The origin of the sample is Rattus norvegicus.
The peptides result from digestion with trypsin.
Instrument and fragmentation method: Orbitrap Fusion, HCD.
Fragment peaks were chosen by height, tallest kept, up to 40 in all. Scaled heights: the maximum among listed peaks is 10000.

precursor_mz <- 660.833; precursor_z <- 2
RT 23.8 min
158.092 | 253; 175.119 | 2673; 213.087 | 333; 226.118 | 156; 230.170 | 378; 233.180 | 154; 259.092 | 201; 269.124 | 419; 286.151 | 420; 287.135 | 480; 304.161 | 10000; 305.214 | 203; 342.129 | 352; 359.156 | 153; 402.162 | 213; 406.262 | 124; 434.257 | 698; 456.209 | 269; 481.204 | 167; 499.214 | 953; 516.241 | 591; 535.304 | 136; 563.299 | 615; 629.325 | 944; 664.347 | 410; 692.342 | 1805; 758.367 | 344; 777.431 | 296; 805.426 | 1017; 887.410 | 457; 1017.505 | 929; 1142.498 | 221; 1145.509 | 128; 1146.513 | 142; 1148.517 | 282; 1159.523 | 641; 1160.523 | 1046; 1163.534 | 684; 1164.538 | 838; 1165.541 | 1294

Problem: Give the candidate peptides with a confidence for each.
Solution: {"[+304.2071]-EEELPDER": 0.99}

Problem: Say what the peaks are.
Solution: y2 304.16, y1 175.12, b3 692.34, b4 805.43, y4-NH3 499.21, y5 629.33, b6 1017.51, b1 434.26, b2 563.30, y4 516.24, y2-NH3 287.14, y7 887.41, y2-H2O 286.15, a3 664.35, PDE internal 342.13, y6 758.37, PD internal 213.09, a4 777.43, y1-NH3 158.09, y3-NH3 402.16, intact tag 305.21, EE internal 259.09, a2 535.30, a1 406.26

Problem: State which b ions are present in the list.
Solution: b1, b2, b3, b4 and b6.

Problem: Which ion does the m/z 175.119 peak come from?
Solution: m/z 175.119, ion y1, the last residue (R), charge 1+.